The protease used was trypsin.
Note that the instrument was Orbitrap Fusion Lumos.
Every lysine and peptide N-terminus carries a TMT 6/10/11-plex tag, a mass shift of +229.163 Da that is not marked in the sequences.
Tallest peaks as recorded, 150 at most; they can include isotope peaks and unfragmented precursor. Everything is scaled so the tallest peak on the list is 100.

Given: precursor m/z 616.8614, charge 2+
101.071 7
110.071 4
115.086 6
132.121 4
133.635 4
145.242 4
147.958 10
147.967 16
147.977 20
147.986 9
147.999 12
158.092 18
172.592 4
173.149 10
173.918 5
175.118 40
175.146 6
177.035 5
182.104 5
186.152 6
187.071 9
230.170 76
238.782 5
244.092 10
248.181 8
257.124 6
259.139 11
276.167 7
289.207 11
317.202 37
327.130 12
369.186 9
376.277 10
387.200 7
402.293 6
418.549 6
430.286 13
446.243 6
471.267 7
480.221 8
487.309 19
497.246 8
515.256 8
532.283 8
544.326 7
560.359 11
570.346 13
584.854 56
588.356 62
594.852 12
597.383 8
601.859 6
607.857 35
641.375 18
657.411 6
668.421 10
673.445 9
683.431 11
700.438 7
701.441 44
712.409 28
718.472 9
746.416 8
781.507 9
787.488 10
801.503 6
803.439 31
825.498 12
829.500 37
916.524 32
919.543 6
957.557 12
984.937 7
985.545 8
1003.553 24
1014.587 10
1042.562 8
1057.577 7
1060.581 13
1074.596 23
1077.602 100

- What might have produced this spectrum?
  SLGTIQQTR, 99%

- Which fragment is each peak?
  intact tag = 230.17 | b4 = 588.36 | b5 = 701.44 | y1 = 175.12 | b1 = 317.20 | b6 = 829.50 | prec-H2O 2+ = 607.86 | y8 = 916.52 | y7 = 803.44 | b3 = 487.31 | y1-NH3 = 158.09 | b2 = 430.29 | b4-H2O = 570.35 | b7 = 957.56 | a1 = 289.21 | a4 = 560.36 | b5-H2O = 683.43 | y2-NH3 = 259.14 | a5 = 673.45 | y4 = 532.28 | y6 = 746.42 | y4-NH3 = 515.26 | y2 = 276.17 | y3-NH3 = 387.20 | imm. Q = 101.07 | a6 = 801.50 | a2 = 402.29

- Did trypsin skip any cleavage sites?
  No site was missed.